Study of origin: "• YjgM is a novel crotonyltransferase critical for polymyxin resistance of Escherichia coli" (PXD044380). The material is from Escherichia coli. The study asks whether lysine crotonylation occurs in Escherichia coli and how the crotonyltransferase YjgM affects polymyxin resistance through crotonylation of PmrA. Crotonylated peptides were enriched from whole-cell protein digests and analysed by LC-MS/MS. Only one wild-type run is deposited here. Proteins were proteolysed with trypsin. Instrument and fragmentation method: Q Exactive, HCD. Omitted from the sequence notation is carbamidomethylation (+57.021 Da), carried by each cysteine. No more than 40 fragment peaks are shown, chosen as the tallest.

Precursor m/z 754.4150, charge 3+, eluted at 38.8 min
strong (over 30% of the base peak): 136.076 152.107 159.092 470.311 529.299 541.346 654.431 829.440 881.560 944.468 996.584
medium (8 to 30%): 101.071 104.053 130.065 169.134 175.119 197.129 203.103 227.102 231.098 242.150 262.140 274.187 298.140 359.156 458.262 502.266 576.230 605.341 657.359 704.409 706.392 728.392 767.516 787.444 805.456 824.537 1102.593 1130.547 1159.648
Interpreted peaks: y1 at 175.12, y2 at 274.19, y3 at 470.31, y4 at 541.35, y5 at 654.43, y6 at 767.52, y7 at 824.54, y8 at 881.56, y9 at 996.58, y10 at 1159.65, b2 at 197.13, b6 at 605.34, b7 at 704.41, b8 at 805.46, b11 at 1102.59, b8-H2O at 787.44, a2 at 169.13, internal PE at 227.10, internal PEA at 298.14, internal PEAYD at 576.23, imm. Y at 136.08
Sequence: VPSAIHVTPEAYDGGLLAK(+68.03)VR (99%)
Modifications: crotonylation on K19 | Calculated mass: 2260.2216 Da | Matched intensity: 58% | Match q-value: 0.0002 | Source protein: Phosphogluconate dehydratase (edd, P0ADF7) | Organism: Escherichia coli | Neutral mass: 2260.223 Da | Stretches of unproven order: V1-P2, S3-H6, P9-A11